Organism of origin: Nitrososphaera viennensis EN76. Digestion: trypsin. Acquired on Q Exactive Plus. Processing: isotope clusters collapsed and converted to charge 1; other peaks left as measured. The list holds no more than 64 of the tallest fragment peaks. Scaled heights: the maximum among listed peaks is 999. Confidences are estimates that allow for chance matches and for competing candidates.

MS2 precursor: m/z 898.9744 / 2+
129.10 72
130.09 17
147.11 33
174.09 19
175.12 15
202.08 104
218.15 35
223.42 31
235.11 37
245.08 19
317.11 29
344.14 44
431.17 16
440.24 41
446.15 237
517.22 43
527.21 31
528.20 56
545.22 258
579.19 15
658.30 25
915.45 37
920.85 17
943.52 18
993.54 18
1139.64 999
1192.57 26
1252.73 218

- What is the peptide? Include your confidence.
  NSDEVIPVERPETIAK [99%]

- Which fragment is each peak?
  y(10) (1139.64), b(5) (545.22), b(4) (446.15), y(11) (1252.73), b(2) (202.08), y(1)-H2O (129.10), b(5)-NH3 (528.20), DEV internal (344.14), a(5) (517.22), y(2) (218.15), y(1) (147.11), b(5)-H2O (527.21), b(3) (317.11), b(6) (658.30), a(2) (174.09), DE internal (245.08), y(8) (943.52), y(1)-NH3 (130.09), SDEV internal (431.17)

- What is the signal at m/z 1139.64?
  You are looking at y(10) at m/z 1139.64, which corresponds to the last 10 residues (PVERPETIAK), charge 1+.

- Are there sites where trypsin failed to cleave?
  Zero.

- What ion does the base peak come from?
  m/z 1139.64 is assigned as y(10), that is, the last 10 residues (PVERPETIAK), charge 1+.